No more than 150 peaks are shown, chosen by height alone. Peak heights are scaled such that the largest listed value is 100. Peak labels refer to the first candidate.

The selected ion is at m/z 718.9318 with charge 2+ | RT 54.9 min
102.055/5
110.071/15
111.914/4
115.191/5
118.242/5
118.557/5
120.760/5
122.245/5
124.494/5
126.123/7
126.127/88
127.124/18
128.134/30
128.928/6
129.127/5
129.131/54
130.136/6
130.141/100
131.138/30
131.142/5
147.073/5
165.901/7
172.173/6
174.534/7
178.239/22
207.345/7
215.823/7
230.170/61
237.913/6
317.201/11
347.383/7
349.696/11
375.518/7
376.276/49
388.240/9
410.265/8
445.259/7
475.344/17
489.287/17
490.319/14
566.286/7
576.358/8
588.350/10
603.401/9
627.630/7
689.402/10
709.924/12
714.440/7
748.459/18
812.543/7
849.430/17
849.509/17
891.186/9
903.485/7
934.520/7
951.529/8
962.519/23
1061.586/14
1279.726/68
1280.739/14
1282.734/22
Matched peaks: 376.276 (y1); 475.344 (y2); 748.459 (y4); 849.509 (y5); 317.201 (b1); 388.240 (b2); 489.287 (b3); 588.350 (b4); 689.402 (b5); 849.430 (b6); 962.519 (b7); 1061.586 (b8); 934.520 (a7); 709.924 (prec-18^2+); 230.170 (tag ion); 126.123 (reporter ion); 126.127 (reporter ion); 127.124 (reporter ion); 128.134 (reporter ion); 129.127 (reporter ion); 129.131 (reporter ion); 130.136 (reporter ion); 130.141 (reporter ion); 131.138 (reporter ion); 131.142 (reporter ion)
Putative peptide: [+229.1629]-SATVTC[+57.0215]LVK[+229.1629]
Confidence: high, 99%
Elemental formula: C57[13C]8H115N13[15N]2O18S
Cleavages seen: 8 of 8
Protein match: Ig-like domain-containing protein (A0ABI7X151)
Measured neutral mass: 1435.849 Da
Specificity: one end was not made by the enzyme
Order not fixed by the main ion series: none

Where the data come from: The specimen is from Felis catus. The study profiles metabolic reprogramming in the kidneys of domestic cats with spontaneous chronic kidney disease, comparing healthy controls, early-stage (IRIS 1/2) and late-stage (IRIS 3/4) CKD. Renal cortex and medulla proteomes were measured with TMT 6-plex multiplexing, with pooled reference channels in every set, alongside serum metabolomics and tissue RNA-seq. The sample: material: kidney medulla. The peptides come from proteins digested with trypsin. MS used: Orbitrap Fusion Lumos.